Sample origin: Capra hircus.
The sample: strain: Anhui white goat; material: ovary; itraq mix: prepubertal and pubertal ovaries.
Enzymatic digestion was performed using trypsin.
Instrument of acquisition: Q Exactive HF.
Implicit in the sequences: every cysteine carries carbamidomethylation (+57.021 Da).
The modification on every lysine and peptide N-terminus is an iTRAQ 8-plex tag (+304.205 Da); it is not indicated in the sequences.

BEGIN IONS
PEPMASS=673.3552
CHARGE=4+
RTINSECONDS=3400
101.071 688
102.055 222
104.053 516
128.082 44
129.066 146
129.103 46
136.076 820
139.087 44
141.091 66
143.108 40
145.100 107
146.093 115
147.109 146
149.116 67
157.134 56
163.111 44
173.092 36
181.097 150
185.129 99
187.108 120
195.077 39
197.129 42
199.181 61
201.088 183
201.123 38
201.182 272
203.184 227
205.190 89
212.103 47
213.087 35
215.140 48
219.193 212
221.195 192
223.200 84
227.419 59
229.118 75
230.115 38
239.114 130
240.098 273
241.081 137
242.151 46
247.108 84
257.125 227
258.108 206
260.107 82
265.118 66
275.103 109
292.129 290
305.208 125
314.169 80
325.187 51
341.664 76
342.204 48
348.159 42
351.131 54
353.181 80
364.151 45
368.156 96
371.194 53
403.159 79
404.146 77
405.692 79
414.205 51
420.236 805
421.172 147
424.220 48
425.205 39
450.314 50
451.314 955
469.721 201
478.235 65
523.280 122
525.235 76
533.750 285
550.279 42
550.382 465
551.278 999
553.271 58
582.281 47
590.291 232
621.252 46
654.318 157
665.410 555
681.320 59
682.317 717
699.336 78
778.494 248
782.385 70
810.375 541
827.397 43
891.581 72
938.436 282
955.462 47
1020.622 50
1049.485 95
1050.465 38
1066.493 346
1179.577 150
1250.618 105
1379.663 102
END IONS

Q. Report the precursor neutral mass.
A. Multiplying (m/z − 1.00728) by 4 gives a neutral mass of 2689.392 Da.

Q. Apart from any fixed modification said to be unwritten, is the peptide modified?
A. The answer is no.

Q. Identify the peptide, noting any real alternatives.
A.
- DMMQQQLAEYQELLDVK: 99%

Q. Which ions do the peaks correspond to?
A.
551.278: b2
451.314: y1
136.076: Imm-Y
420.236: b1
682.317: b3
101.071: Imm-Q
665.410: y3
810.375: b4
104.053: Imm-M
550.382: y2
1066.493: b6
292.129: internal-YQ
938.436: b5
240.098: internal-QE-H2O
778.494: y4
257.125: internal-QQ
102.055: Imm-E
258.108: internal-QE
201.088: internal-AE
654.318: a3
1179.577: b7
421.172: internal-EYQ
523.280: a2
1250.618: b8
1379.663: b9
185.129: internal-LA
260.107: internal-MQ
353.181: internal-QEL-H2O
314.169: internal-LAE
403.159: internal-EYQ-H2O
229.118: internal-LD
891.581: y5
782.385: a4
157.134: internal-LA-CO
371.194: internal-QEL
1020.622: y6
342.204: internal-LLD
242.151: internal-QL
364.151: internal-AEY
201.123: internal-LD-CO
173.092: internal-AE-CO

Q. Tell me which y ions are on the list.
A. y1, y2, y3, y4, y5 and y6.

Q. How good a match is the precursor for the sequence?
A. 0.0 ppm, based on a calculated m/z of 673.3552.

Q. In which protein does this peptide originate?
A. Lamin-B2 (LMNB2, A0A452EGB7), residues 365 to 381 (other genes whose proteins hold it: 1).